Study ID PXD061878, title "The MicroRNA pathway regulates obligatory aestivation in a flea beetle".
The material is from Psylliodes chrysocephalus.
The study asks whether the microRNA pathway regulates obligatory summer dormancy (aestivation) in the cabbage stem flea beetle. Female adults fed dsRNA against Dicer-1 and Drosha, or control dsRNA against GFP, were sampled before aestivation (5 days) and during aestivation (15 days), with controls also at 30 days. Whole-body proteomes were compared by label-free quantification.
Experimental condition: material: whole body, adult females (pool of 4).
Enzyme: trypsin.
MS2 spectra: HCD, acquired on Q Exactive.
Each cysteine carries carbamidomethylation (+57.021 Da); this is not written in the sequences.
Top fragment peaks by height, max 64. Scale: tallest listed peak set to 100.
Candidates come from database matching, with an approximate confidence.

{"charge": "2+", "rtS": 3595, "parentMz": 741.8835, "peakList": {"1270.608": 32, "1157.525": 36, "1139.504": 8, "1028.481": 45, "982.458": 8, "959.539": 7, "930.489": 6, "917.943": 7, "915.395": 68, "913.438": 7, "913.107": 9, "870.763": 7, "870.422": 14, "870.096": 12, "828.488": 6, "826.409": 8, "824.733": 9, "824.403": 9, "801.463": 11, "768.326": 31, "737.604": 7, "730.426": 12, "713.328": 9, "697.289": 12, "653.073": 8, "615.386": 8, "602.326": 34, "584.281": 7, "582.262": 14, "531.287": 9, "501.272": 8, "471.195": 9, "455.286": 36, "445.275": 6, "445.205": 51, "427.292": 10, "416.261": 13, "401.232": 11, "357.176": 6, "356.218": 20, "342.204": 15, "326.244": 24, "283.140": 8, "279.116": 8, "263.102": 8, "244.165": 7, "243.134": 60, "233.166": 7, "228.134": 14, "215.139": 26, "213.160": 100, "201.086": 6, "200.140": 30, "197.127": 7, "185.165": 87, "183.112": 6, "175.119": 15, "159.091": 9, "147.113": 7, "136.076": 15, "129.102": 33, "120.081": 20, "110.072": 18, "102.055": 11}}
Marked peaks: y5 at 445.205 | y6 +H at 582.262 | y7 +D at 697.289 | y8 +A at 768.326 | y9 +F at 915.395 | y10 +I at 1028.481 | y11 +E at 1157.525 | y12 +I at 1270.608 | b2 +LV at 213.160 | b3 +I at 326.244 | b4 +E at 455.286 | y11-H2O at 1139.504 | a2 at 185.165 | a4 at 427.292 | int. IE-CO at 215.139 | int. IE at 243.134 | int. PGQ at 283.140 | int. VIE at 342.204 | int. IEI at 356.218 | int. FADH at 471.195 | immonium E at 102.055 | immonium H at 110.072 | immonium F at 120.081
Candidate sequences:
#1 LVIEIFADHPGQSG [0.99]
PTMs: none
Chemical formula: C67H103N17O21
Calculated mass: 1481.7514 Da
Backbone bonds with an ion: 8 of 13
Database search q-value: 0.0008
Source protein: Myosin heavy chain, muscle (PSYICH_LOCUS1747, A0A9P0CBR1)
Taxon: Psylliodes chrysocephalus
Measured neutral mass: 1481.752 Da
Order taken from the database: L1-V2, P10-G14